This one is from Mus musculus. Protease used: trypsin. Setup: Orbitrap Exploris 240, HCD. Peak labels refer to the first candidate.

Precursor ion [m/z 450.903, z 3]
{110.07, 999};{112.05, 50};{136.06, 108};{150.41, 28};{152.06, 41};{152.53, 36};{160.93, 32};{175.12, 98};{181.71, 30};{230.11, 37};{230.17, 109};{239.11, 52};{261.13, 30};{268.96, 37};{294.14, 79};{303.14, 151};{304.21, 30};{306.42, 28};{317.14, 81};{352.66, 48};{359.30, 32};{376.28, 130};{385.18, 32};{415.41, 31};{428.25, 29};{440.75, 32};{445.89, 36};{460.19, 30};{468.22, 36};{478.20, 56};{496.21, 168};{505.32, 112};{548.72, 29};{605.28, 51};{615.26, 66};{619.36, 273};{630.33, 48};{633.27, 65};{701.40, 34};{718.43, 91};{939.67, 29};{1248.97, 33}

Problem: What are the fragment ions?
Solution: y1 (376.28), y2 (505.32), y3 (619.36), y4 (718.43), y5++ (428.25), b2 (239.11), b4 (496.21), b5 (633.27), b5++ (317.14), y4-NH3 (701.40), b4-H2O (478.20), b5-H2O (615.26), a4 (468.22), a5 (605.28), internal TQ (230.11), Imm-H (110.07), tag ion (230.17)

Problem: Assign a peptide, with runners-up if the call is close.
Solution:
1. HTQEHVNEK[+229.1629] [high, 99%]

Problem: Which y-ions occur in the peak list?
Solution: y1, y2, y3, y4 and y5.

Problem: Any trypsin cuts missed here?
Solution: No site was missed.

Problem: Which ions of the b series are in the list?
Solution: b2, b4 and b5.

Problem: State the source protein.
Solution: Calpastatin (Cast, P51125), residues 22 to 30.